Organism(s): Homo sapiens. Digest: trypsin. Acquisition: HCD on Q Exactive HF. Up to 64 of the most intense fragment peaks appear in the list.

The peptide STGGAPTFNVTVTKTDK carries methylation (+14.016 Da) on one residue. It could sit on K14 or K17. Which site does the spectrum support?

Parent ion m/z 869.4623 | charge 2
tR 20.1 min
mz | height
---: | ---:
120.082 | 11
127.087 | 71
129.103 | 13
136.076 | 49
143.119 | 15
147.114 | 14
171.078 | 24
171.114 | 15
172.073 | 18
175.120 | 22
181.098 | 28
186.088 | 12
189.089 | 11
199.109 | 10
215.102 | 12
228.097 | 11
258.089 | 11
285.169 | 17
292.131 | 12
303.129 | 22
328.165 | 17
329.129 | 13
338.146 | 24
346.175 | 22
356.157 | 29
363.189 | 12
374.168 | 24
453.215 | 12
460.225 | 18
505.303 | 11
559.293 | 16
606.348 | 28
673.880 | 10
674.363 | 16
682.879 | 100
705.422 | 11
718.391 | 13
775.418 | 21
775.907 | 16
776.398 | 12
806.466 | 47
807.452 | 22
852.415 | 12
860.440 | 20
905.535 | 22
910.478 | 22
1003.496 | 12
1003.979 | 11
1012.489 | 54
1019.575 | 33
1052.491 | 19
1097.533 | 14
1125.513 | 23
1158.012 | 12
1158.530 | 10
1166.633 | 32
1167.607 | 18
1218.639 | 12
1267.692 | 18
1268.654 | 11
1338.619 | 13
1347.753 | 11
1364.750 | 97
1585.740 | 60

K14, not K17, is consistent with y(1) at 147.114 and y(3) at 363.189. The location is K14: STGGAPTFNVTVTK(+14.02)TDK.

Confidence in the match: good, 90%
Ions assigned: imm(F) at 120.082; y(1)-H2O at 129.103; y(1) at 147.114; b(2)-H2O at 171.078; PT-CO internal at 171.114; PT-H2O internal at 181.098; GGA internal at 186.088; b(2) at 189.089; PT internal at 199.109; b(3)-H2O at 228.097; b(4) at 303.129; a(5) at 346.175; b(5)-H2O at 356.157; y(3) at 363.189; b(5) at 374.168; b(6)-H2O at 453.215; PTFN internal at 460.225; y(4) at 505.303; PTFNV internal at 559.293; y(5) at 606.348; y(12)-H2O(2+) at 673.880; y(12)-NH3(2+) at 674.363; y(12)(2+) at 682.879; y(6) at 705.422; y(13)(2+) at 718.391; y(15)(2+) at 775.418; y(7) at 806.466; y(8) at 905.535; y(9) at 1019.575; y(10) at 1166.633; y(11) at 1267.692; y(12) at 1364.750